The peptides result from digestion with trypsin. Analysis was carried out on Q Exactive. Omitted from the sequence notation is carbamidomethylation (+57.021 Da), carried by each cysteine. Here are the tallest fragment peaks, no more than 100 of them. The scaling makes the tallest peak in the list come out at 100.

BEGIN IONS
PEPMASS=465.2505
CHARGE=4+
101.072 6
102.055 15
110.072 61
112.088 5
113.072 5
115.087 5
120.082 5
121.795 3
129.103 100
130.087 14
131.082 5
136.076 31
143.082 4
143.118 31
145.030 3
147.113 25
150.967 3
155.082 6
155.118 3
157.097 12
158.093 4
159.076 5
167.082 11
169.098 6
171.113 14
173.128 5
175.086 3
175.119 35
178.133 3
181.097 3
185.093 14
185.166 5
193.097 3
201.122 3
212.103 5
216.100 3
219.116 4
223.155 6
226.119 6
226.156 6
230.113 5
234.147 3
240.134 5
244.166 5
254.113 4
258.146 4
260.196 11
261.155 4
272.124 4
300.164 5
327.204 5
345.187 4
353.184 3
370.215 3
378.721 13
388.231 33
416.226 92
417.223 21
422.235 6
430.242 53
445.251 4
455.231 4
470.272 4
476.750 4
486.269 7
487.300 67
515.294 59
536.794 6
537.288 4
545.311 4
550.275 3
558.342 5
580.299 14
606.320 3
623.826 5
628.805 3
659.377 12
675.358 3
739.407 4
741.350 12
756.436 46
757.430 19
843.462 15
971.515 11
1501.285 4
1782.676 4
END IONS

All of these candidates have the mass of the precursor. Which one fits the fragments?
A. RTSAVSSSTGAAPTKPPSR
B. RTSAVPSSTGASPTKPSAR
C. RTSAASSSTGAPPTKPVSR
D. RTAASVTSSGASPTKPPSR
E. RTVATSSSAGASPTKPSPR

Choice B (RTSAVPSSTGASPTKPSAR). Matched b and y ions per candidate: 5 for A, 17 for B, 3 for C, 1 for D and 1 for E.

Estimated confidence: 99%
Peak labels: 175.12 = y(1), 430.24 = y(4), 558.34 = y(5), 659.38 = y(6), 756.44 = y(7), 378.72 = y(7)^2, 843.46 = y(8), 422.24 = y(8)^2, 971.52 = y(10), 486.27 = y(10)^2, 536.79 = y(11)^2, 580.30 = y(12)^2, 623.83 = y(13)^2, 345.19 = b(3), 416.23 = b(4), 515.29 = b(5), 258.15 = b(5)^2, 158.09 = y(1)-NH3, 739.41 = y(7)-NH3, 370.22 = y(7)-NH3^2, 388.23 = a(4), 487.30 = a(5), 212.10 = int TGA-H2O, 216.10 = int GAS, 230.11 = int TGA, 254.11 = int PSS-H2O, 272.12 = int PSS, 327.20 = int PTK, 112.09 = immonium R-NH3